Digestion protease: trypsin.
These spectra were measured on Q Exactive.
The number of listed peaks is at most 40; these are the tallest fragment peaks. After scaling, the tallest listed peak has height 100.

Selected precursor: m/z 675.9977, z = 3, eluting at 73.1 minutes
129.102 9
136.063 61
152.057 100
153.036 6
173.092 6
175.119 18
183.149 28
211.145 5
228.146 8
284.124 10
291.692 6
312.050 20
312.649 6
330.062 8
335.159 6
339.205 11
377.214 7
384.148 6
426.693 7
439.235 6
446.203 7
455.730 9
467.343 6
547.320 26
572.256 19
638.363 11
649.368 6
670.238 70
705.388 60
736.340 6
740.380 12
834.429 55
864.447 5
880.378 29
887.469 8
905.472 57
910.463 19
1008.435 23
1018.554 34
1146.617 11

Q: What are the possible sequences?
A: RAS(+79.97)M(+15.99)QPIQIAEGTGITTR (confident, 99%)

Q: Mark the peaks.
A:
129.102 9 ?
136.063 61 ?
152.057 100 ?
153.036 6 ?
173.092 6 ?
175.119 18 y1
183.149 28 internal-PI-CO
211.145 5 internal-PI
228.146 8 b2
284.124 10 ?
291.692 6 ?
312.050 20 ?
312.649 6 ?
330.062 8 ?
335.159 6 b6-H3PO4(2+)
339.205 11 internal-QPI
377.214 7 y3
384.148 6 b6(2+)
426.693 7 ?
439.235 6 ?
446.203 7 ?
455.730 9 b8-H3PO4(2+)
467.343 6 ?
547.320 26 y5
572.256 19 b5-H3PO4
638.363 11 ?
649.368 6 ?
670.238 70 b5
705.388 60 y7
736.340 6 ?
740.380 12 ?
834.429 55 y8
864.447 5 ?
880.378 29 b7
887.469 8 y9-H2O
905.472 57 y9
910.463 19 b8-H3PO4
1008.435 23 b8
1018.554 34 y10
1146.617 11 y11